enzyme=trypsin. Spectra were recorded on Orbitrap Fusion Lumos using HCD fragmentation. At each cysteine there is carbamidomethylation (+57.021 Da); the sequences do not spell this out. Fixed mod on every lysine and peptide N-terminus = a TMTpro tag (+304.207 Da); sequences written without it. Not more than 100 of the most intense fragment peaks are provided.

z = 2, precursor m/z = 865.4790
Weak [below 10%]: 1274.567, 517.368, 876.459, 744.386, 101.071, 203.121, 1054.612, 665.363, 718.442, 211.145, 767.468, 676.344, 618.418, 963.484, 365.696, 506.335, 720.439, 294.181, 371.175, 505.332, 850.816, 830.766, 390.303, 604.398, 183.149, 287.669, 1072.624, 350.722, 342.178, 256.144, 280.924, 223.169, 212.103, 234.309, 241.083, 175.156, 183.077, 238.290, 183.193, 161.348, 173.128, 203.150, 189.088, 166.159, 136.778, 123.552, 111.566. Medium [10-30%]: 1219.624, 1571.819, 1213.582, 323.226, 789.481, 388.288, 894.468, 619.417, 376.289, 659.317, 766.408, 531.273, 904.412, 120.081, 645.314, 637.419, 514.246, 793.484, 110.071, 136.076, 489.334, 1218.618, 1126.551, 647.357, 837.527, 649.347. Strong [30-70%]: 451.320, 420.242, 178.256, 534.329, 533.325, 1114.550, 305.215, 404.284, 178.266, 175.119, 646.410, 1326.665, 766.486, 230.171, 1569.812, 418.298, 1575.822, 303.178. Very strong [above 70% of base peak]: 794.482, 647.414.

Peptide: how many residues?
Number of residues: 12.

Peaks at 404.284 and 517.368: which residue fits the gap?
The interval measures 113.084 and matches leucine or isoleucine (L/I), residue mass 113.084.

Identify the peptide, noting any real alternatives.
- VISYSLSPFEQR | high, 99%

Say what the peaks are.
immonium Q = 101.071; immonium F = 120.081; immonium Y = 136.076; y1 = 175.119; y2 = 303.178; tag ion = 305.215; a1 = 376.289; b1 = 404.284; b2 = 517.368; b3 = 604.398; y5-NH3 = 659.317; y5 = 676.344; b4 = 767.468; y7 = 876.459; y8 = 963.484; b7 = 1054.612; y9 = 1126.551; y10 = 1213.582; y11 = 1326.665

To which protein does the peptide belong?
Cytochrome b-c1 complex subunit 8 (Uqcrq, Q9CQ69), residues 14 to 25.

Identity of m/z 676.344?
The peak at m/z 676.344 is y5: the last 5 residues (PFEQR), charge 1+.

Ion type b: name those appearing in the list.
b1, b2, b3, b4 and b7.